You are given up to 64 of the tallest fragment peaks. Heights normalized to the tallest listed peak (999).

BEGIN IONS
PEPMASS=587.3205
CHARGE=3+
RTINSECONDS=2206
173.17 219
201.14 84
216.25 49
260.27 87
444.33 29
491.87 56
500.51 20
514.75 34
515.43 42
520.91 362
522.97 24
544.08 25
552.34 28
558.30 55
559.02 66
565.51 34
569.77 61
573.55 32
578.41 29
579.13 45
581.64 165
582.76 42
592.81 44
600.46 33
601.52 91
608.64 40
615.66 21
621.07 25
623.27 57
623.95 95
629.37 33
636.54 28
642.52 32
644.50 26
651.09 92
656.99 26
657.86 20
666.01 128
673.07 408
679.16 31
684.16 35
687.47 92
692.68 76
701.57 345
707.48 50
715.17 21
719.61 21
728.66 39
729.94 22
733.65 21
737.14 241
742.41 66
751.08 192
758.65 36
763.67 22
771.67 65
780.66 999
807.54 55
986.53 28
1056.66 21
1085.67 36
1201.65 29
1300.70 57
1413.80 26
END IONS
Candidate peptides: {"SLSKVERANAC(+57.02)NAVIK": "99%"}
Elemental formula: C73H130N24O24S
Error: -0.8 ppm
Explained intensity: 66%
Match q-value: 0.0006
Source protein: Calcium-transporting ATPase (ATP2A1, A0ABM5GSL3)
Location: 461-476
Measured neutral mass: 1758.940 Da
Labelled peaks:
780.66  y14++
673.07  y12++
520.91  y14+++
701.57  b13++
737.14  y13++
173.17  a2
751.08  b14++
581.64  precursor-H2O+++
666.01  b12++
687.47  y6-NH3
260.27  y2
201.14  b2
559.02  y10++
623.27  y11++
807.54  b15++
515.43  b5
644.50  b6
1056.66  b10

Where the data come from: This one is from Pogona vitticeps. Tissue homogenized in RIPA buffer with protease inhibitors, trypsin digestion, nanoLC C18 60 min gradient, Orbitrap Fusion Lumos positive DDA, HCD with ion-trap MS2, label-free quantification, Mascot search. The peptides result from digestion with trypsin. Spectrometer: Orbitrap Fusion Lumos. Low-resolution MS/MS; allow 0.5 m/z on fragment masses.